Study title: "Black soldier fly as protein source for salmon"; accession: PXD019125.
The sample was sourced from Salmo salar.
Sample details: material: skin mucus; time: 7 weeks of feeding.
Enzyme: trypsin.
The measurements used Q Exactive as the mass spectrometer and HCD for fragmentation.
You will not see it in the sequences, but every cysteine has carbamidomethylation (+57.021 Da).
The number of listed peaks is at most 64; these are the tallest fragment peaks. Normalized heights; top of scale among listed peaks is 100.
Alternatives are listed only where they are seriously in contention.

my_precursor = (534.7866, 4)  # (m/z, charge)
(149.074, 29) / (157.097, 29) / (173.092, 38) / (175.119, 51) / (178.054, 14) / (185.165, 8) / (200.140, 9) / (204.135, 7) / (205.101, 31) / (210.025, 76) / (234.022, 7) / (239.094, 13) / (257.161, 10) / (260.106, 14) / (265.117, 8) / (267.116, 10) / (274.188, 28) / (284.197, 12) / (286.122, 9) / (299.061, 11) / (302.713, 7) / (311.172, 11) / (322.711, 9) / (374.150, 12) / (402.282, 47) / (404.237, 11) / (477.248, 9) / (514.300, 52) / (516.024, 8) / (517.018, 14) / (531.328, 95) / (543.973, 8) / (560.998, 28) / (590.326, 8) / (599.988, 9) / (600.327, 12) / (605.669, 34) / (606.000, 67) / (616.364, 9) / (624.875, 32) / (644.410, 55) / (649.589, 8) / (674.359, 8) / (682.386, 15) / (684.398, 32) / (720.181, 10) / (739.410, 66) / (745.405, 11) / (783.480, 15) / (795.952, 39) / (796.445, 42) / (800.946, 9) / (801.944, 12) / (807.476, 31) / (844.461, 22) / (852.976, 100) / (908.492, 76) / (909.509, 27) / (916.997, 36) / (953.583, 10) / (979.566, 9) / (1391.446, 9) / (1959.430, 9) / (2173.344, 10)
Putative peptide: ATMQNLNDRLATYLEKVR
Certainty: confident
Elemental formula: C91H154N28O29S; Calculated mass: 2135.1157 Da; Error: +0.7 ppm; Intensity explained: 56%; Bonds covered: 14 of 17; Observed mass: 2135.117 Da
Peaks accounted for:
175.119: y1
274.188: y2
402.282: y3
531.328: y4
644.410: y5
322.711: y5 2+
807.476: y6
404.237: y6 2+
979.566: y8
624.875: y10 2+
682.386: y11 2+
739.410: y12 2+
795.952: y13 2+
852.976: y14 2+
916.997: y15 2+
173.092: b2
257.161: y2-NH3
514.300: y4-NH3
616.364: y10-NH3 2+
844.461: y14-NH3 2+
908.492: y15-NH3 2+
286.122: b3-H2O
260.106: internal-MQ
265.117: internal-TY
374.150: internal-MQN